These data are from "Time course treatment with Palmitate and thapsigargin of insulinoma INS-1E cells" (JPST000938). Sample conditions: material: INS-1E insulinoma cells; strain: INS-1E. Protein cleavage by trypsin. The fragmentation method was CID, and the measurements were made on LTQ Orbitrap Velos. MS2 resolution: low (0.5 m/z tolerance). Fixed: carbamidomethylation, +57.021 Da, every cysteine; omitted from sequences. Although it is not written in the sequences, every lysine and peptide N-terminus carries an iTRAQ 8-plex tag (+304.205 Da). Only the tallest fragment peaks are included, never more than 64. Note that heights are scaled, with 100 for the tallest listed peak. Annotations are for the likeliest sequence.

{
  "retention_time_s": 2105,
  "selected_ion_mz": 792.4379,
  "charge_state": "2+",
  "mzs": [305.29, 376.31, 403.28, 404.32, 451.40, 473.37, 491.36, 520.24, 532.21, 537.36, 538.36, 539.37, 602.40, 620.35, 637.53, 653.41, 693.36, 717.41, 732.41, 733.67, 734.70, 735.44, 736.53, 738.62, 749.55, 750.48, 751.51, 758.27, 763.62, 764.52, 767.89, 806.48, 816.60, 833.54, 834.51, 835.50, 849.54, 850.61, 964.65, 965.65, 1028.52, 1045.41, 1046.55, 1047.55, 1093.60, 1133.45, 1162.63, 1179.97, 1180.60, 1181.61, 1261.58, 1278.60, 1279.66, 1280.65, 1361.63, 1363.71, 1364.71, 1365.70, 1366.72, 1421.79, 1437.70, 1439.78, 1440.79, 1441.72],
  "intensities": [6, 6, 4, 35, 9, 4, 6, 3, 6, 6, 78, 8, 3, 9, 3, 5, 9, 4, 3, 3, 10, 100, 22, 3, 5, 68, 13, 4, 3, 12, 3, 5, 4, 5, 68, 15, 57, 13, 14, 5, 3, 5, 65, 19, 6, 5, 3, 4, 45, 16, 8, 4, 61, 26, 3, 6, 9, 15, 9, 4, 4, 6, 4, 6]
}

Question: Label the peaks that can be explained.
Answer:
451.40: y(1) +K
538.36: y(2) +S
653.41: y(3) +D
750.48: y(4) +P
849.54: y(5) +V
964.65: y(6) +D
1093.60: y(7) +E
1180.60: y(8) +S
404.32: b(1) +V
491.36: b(2) +S
620.35: b(3) +E
735.44: b(4) +D
834.51: b(5) +V
1046.55: b(7) +PD
1133.45: b(8) +S
732.41: y(4)-H2O
1162.63: y(8)-H2O
473.37: b(2)-H2O
602.40: b(3)-H2O
717.41: b(4)-H2O
816.60: b(5)-H2O
1028.52: b(7)-H2O
376.31: a(1)
806.48: a(5)
539.37: y(2) iso1
736.53: b(4) iso1
751.51: y(4) iso1
835.50: b(5) iso1
850.61: y(5) iso1
965.65: y(6) iso1
1047.55: b(7) iso1
1181.61: y(8) iso1

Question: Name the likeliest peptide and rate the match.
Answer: VSEDVPDSK
Confidence: 0.99

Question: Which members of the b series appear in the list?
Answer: b1, b2, b3, b4, b5, b7 and b8.

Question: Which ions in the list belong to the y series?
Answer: y1, y2, y3, y4, y5, y6, y7 and y8.

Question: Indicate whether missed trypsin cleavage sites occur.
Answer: No.